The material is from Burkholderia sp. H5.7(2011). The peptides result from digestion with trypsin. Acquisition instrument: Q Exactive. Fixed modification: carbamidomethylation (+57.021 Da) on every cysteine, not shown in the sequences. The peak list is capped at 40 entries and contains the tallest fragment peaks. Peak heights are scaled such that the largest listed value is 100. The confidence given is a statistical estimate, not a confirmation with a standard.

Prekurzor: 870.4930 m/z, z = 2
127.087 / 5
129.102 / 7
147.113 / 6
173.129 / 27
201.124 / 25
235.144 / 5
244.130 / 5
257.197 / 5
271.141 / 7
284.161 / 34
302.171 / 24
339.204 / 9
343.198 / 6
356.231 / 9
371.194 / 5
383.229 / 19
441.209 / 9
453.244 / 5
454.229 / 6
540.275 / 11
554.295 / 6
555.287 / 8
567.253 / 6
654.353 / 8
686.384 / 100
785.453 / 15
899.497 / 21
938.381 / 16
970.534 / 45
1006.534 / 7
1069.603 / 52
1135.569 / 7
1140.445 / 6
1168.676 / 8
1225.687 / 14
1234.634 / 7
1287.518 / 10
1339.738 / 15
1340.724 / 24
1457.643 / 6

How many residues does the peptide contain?
It contains 17 residues.

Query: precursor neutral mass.
The neutral mass is 1738.971 Da, from (m/z − 1.00728) × 2.

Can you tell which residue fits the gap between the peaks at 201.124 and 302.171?
Spacing 101.047 -> threonine (T), residue mass 101.048.

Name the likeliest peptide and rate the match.
SITVNGVVANVPSQQVK (very strong)

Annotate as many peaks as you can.
147.113 y1, 686.384 y6, 785.453 y7, 899.497 y8, 970.534 y9, 1069.603 y10, 1168.676 y11, 1225.687 y12, 1339.738 y13, 201.124 b2, 302.171 b3, 129.102 y1-H2O, 356.231 y3-H2O, 284.161 b3-H2O, 383.229 b4-H2O, 554.295 b6-H2O, 654.353 b7-NH3, 173.129 a2, 271.141 int VNG, 441.209 int PSQQ, 540.275 int PSQQV

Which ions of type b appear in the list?
b2 and b3.